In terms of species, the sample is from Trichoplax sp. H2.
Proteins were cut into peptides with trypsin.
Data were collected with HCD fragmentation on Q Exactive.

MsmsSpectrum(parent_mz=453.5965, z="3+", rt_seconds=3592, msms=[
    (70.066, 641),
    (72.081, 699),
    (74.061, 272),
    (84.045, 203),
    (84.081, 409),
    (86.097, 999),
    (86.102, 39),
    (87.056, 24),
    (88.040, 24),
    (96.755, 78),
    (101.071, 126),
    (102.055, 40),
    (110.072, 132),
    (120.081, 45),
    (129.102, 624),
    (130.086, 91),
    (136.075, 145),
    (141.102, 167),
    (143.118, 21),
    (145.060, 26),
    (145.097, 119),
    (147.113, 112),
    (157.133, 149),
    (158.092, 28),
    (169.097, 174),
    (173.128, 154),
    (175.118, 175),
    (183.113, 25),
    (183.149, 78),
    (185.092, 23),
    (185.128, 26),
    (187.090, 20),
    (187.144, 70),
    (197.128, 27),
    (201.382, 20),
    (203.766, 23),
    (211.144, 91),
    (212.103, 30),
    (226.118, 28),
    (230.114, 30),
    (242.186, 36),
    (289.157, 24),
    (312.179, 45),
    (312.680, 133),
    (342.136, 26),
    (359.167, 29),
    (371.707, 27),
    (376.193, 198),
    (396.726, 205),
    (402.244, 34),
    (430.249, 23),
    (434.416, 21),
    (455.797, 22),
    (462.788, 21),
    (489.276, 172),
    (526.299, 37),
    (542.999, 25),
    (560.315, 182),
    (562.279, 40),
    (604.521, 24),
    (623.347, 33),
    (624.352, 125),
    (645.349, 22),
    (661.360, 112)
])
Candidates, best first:
1. IKQTQVTALSNR (99%)
Mass error: -0.1 ppm | Explained intensity: 47% | Bonds covered: 7 of 11 | From protein: Syntaxin 1.4 (TRIADDRAFT_66402, B3RZQ2) | Residues: 117-128
Ion assignments:
imm(V) 72.081
imm(T) 74.061
imm(Q-NH3) 84.045
imm(K-NH3) 84.081
imm(L/I) 86.097
imm(N) 87.056
imm(Q) 101.071
y_1-NH3 158.092
y_1 175.118
b_2 242.186
y_3-NH3 359.167
y_3 376.193
y_4 489.276
y_5 560.315
y_11++ 623.347
y_6 661.360